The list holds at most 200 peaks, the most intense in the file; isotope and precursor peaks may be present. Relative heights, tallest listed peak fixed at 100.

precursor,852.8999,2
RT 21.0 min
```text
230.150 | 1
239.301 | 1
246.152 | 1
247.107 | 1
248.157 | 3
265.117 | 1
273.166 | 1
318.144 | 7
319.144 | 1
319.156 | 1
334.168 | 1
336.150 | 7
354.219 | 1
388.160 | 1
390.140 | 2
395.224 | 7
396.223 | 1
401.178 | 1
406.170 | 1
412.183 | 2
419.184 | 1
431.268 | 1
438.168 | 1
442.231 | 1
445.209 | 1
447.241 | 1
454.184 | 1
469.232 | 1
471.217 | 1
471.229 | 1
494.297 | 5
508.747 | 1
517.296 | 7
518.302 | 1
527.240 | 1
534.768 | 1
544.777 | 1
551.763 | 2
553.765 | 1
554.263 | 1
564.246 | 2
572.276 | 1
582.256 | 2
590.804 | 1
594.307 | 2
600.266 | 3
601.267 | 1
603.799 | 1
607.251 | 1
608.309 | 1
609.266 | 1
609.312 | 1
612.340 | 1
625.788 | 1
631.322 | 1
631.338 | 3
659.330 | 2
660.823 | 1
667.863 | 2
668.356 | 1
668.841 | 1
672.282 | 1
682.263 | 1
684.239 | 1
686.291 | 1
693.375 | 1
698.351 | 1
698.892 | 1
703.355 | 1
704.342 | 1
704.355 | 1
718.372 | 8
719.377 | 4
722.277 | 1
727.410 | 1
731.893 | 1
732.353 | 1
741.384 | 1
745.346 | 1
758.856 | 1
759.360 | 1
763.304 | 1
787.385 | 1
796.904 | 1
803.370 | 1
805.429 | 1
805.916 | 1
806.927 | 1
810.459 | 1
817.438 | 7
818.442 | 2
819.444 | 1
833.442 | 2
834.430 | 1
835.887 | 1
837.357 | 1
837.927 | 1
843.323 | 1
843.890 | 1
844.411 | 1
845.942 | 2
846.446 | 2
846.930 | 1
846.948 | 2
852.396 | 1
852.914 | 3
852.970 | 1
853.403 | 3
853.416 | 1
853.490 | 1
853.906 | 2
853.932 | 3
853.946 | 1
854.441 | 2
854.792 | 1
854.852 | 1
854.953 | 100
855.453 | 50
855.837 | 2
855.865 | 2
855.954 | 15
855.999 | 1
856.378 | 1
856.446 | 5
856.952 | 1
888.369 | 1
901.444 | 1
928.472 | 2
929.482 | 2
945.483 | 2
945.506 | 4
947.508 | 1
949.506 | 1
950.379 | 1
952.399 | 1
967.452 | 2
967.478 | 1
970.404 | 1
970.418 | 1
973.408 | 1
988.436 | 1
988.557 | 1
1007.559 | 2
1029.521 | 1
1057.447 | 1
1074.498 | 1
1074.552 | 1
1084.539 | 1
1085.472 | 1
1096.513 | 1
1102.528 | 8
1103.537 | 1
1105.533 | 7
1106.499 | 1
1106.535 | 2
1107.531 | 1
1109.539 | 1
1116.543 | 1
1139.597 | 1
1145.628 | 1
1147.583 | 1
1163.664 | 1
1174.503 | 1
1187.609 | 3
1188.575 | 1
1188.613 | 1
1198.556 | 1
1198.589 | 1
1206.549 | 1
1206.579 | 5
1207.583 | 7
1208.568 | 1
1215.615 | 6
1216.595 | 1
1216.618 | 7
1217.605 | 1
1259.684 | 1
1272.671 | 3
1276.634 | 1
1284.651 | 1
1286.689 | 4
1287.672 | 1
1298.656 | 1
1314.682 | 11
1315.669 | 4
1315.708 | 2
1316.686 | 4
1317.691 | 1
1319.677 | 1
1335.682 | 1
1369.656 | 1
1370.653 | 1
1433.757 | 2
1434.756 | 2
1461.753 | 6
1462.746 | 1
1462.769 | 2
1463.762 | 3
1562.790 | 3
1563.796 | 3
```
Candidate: STFYTC(cam)QVSNPVSSK
Certainty: 0.99
Next best: nothing close
PTMs: carbamidomethylation on C6; Precursor mass error: +1.6 ppm; Intensity explained: 18%; Backbone bonds with an ion: 9 of 14; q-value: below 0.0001; Source protein: CD48 antigen (Cd48, P18181); Protein positions: 188-202; Taxon: Mus musculus; Measured neutral mass: 1703.785 Da
Identified fragments: 517.30 (y5) | 631.34 (y6 +N) | 718.37 (y7 +S) | 817.44 (y8 +V) | 945.51 (y9 +Q) | 1105.53 (y10 +C(cam)) | 1206.58 (y11 +T) | 603.80 (y11^2) | 1369.66 (y12 +Y) | 758.86 (y13^2 +F) | 336.15 (b3 +STF) | 600.27 (b5 +YT) | 888.37 (b7 +C(cam)Q) | 928.47 (y9-NH3) | 1188.58 (y11-H2O) | 318.14 (b3-H2O) | 582.26 (b5-H2O) | 970.40 (b8-NH3) | 1057.45 (b9-NH3) | 843.89 (p-H2O^2) | 319.14 (b3-H2O isotope) | 518.30 (y5 isotope) | 601.27 (b5 isotope) | 719.38 (y7 isotope) | 759.36 (y13^2 isotope) | 818.44 (y8 isotope) | 819.44 (y8 2nd isotope) | 929.48 (y9-NH3 isotope) | 1106.54 (y10 isotope) | 1107.53 (y10 2nd isotope) | 1207.58 (y11 isotope) | 1370.65 (y12 isotope)

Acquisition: Biological source: Mus musculus. Conditions of this sample: material: spleen macrophages; health: beta-thalassemia; genotype: Hbbth3/+ (heterozygous beta1/beta2 globin deletion). Digestion protease: trypsin. The data come from timsTOF Pro 2.